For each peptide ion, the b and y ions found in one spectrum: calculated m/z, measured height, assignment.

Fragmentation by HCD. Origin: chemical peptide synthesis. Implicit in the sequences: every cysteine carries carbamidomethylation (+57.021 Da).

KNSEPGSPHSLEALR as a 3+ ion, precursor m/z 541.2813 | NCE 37
175.119	250	y1
243.145	50	b2
288.203	50	y2
359.240	180	y3
413.233	240	y7++
459.220	80	b4
461.759	310	y8++
467.723	60	b9++
488.283	170	y4
505.275	50	y9++
511.239	20	b10++
533.786	60	y10++
582.312	729	y11++
601.367	290	y5
613.294	40	b6
632.302	10	b12++
688.399	999	y6
700.326	190	b7
747.371	20	y14++
797.379	40	b8
825.458	290	y7
922.510	549	y8
1009.543	60	y9
1066.564	130	y10
1163.617	370	y11

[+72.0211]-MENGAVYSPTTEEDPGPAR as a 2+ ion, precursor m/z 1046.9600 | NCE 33
175.119	370	y1
497.283	999	y5
870.395	44	y8
971.443	43	y9
1169.543	559	y11
1256.575	428	y12
1419.639	573	y13
1518.707	222	y14

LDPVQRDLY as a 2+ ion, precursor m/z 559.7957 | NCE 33
182.081	440	y1
229.118	170	b2
295.165	20	y2
326.171	30	b3
355.203	180	b6++
397.214	20	y6++
412.717	10	b7++
445.740	999	y7++
503.254	30	y8++
566.293	100	y4
694.352	699	y5
709.399	180	b6
793.420	400	y6
824.426	70	b7
890.473	809	y7
937.510	70	b8
1005.500	80	y8

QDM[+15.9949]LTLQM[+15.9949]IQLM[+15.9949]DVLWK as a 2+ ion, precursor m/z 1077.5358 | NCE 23
333.192	999	y2
446.276	999	y3
504.212	333	b4
605.260	333	b5
660.372	333	y5
718.344	666	b6
807.407	333	y6
846.403	333	b7
920.491	666	y7
1048.550	999	y8
1106.522	666	b9
1161.634	666	y9
1308.669	666	y10
1436.728	666	y11

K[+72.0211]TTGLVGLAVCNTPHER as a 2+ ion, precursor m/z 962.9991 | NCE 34
175.119	570	y1
302.171	591	b2
304.162	110	y2
403.219	296	b3
460.240	349	b4
538.273	999	y4
573.324	294	b5
639.321	247	y5
672.393	174	b6
753.364	290	y6
913.535	78	b9
1253.606	617	y11
1522.779	169	y14

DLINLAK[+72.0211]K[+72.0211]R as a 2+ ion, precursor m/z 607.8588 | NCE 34
175.119	218	y1
229.118	409	b2
342.202	100	b3
375.235	107	y2
380.240	18	y5++
456.245	79	b4
493.803	7	y7++
569.329	40	b5
575.351	278	y3
646.388	688	y4
759.472	350	y5
840.483	21	b7
873.515	999	y6
986.599	195	y7

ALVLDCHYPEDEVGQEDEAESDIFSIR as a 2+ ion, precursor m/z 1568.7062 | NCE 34
175.119	380	y1
185.128	394	b2
284.197	430	b3
288.203	58	y2
375.235	167	y3
397.281	94	b4
512.308	196	b5
522.303	201	y4
635.388	999	y5
672.339	184	b6
750.414	54	y6
809.397	824	b7
837.446	300	y7
966.489	111	y8
972.461	508	b8
1037.526	246	y9
1166.569	572	y10
1281.596	125	y11
1313.583	146	b11
1410.638	83	y12
1442.626	101	b12
1595.718	214	y14
1694.787	135	y15
1823.829	148	y16
1938.856	80	y17

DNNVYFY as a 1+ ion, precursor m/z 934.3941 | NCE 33
182.081	20	y1
230.077	849	b2
329.150	90	y2
344.120	999	b3
443.188	490	b4
606.252	50	b5

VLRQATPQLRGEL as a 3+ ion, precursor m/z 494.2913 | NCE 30
132.102	70	y1
213.160	50	b2
249.163	40	b4++
284.682	60	b5++
335.206	170	b6++
369.261	50	b3
383.732	50	b7++
406.735	999	y7++
447.761	10	b8++
457.259	70	y8++
474.267	90	y4
497.319	60	b4
568.357	280	b5
582.354	20	b10++
587.351	350	y5
634.857	130	y11++
669.404	500	b6
675.386	180	b12++
715.410	230	y6
812.462	979	y7
894.516	10	b8
913.510	20	y8